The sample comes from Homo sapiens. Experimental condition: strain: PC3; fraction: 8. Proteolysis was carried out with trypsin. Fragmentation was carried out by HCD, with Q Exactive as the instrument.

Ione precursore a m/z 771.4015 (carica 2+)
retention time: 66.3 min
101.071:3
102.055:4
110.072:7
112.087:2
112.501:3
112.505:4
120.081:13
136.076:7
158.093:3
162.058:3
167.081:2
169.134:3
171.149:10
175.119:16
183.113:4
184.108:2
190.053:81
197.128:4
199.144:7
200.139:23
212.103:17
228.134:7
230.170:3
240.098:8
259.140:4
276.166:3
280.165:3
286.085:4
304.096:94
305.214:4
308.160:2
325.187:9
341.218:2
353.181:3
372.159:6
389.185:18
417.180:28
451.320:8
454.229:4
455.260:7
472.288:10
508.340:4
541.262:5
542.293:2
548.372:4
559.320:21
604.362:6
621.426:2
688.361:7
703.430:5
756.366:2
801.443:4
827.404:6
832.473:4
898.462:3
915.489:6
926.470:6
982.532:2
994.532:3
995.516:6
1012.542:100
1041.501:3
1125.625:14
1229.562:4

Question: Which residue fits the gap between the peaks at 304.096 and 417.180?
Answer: The residue mass of leucine or isoleucine (L/I) is 113.084, which matches the gap of 113.084.

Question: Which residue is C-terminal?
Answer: Arginine [R].

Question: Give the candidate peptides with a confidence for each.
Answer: (ac)-M(ox)NLLPNIESPVTR
Probability correct: 0.99
Not ruled out: none found

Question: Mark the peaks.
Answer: 102.055 immonium E, 112.087 immonium R-17, 158.093 y1-17, 162.058 a1, 169.134 internal PV-28, 175.119 y1, 184.108 internal PN-28, 190.053 b1, 197.128 internal PV, 200.139 internal NL-28, 212.103 internal PN, 228.134 internal NL, 240.098 b2-64, 259.140 y2-17, 276.166 y2, 286.085 b2-18, 304.096 b2, 325.187 internal LPN, 341.218 internal NLL, 353.181 b3-64, 389.185 a3, 417.180 b3, 454.229 internal PNIE, 455.260 y4-17, 472.288 y4, 541.262 internal PNIES, 542.293 y5-17, 559.320 y5, 688.361 y6, 801.443 y7, 898.462 y8-17, 915.489 y8, 994.532 y9-18, 995.516 y9-17, 1012.542 y9, 1125.625 y10

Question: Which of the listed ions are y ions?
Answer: y1, y2, y4, y5, y6, y7, y8, y9 and y10.

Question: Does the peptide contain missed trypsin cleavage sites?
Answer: No.

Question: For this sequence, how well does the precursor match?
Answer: Using the theoretical m/z of 771.4032, one obtains an error of -2.3 ppm.

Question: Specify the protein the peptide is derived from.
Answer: 26S proteasome regulatory subunit 6A (PSMC3, P17980), residues 1 to 13.